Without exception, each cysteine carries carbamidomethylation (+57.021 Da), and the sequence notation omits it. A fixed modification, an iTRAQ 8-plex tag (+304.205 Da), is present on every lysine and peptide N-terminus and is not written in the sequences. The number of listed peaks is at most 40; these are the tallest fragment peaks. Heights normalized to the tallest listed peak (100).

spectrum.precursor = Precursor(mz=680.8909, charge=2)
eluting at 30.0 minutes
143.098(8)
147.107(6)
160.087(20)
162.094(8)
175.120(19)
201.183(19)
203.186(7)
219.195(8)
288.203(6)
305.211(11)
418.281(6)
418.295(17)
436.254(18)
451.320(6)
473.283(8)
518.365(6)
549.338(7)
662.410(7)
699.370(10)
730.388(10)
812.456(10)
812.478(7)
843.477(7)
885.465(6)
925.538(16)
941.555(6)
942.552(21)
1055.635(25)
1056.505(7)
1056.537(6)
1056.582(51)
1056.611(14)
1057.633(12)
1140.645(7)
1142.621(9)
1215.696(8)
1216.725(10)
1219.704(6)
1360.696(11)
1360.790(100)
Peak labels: 175.120 y1 +R, 473.283 y4 +GIQ, 699.370 y6 +PE, 812.456 y7 +L, 925.538 y8 +I, 436.254 b1 +M, 549.338 b2 +I, 662.410 b3 +L, 1360.790 parent, 305.211 whole tag
Rank 1: MILPEGIQR (90%)
PTMs: only the fixed ones; Calculated mass: 1359.7851 Da; Precursor error: -13.1 ppm; Bonds covered: 5 of 8; Organism: Mus musculus; Residues whose order the peaks leave open: P4-E5, G6-Q8

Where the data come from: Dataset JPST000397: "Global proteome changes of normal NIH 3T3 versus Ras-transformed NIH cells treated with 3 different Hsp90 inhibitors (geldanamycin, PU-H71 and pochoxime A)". The sample was taken from Mus musculus. Sample details: material: cultured fibroblast cells; time: 24 h treatment; medium: DMEM with 10% fetal bovine serum; mixed in run: normal NIH-3T3 and Ras-transformed NIH-3T3 cells treated with vehicle (DMSO), geldanamycin, PU-H71 or pochoxime A. Digestion: trypsin. Acquisition instrument: TripleTOF 5600.